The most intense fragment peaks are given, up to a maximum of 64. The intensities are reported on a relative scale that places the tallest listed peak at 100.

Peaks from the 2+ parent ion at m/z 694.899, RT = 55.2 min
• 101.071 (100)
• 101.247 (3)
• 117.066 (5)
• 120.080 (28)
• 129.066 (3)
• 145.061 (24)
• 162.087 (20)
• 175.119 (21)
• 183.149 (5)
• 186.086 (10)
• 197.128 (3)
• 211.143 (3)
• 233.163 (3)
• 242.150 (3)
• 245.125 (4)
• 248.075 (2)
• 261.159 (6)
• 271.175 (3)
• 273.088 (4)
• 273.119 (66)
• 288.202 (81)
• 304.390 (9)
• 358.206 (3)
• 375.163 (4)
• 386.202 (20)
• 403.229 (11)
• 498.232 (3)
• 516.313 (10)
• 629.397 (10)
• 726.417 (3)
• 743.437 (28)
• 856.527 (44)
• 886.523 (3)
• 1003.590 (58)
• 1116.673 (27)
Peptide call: SGQLFLNLLDLR (0.99)
Molecular formula: C63H105N17O18
Calculated monoisotopic mass: 1387.7823 Da
Intensity explained: 90%
Cleavages seen: 10 of 11
Protein: PAS domain-containing protein (PCOR1329_LOCUS55467, A0ABN9V7Q1)
Residues: 136-147
Neutral mass: 1387.783 Da
Stretches of unproven order: S1-G2
Labelled peaks: 101.071 (imm. Q); 117.066 (a2); 120.080 (imm. F); 145.061 (b2); 175.119 (y1); 186.086 (GQ internal); 233.163 (LF-CO internal); 242.150 (QL internal); 245.125 (a3); 261.159 (LF internal); 271.175 (y2-NH3); 273.119 (b3); 288.202 (y2); 358.206 (a4); 386.202 (b4); 403.229 (y3); 516.313 (y4); 629.397 (y5); 726.417 (y6-NH3); 743.437 (y6); 856.527 (y7); 1003.590 (y8); 1116.673 (y9)

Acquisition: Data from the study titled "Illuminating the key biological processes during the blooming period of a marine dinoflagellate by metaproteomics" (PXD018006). Species: Prorocentrum donghaiense. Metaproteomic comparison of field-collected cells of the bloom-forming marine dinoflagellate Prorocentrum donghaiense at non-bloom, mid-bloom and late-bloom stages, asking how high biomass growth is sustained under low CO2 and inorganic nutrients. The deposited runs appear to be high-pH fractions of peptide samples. Experimental condition: material: cells (field phytoplankton); setting: coastal sea, dinoflagellate bloom area; extract: tryptic peptides, high-pH reversed-phase fraction. The sample was digested using trypsin. Instrument = Q Exactive HF; fragmentation = HCD.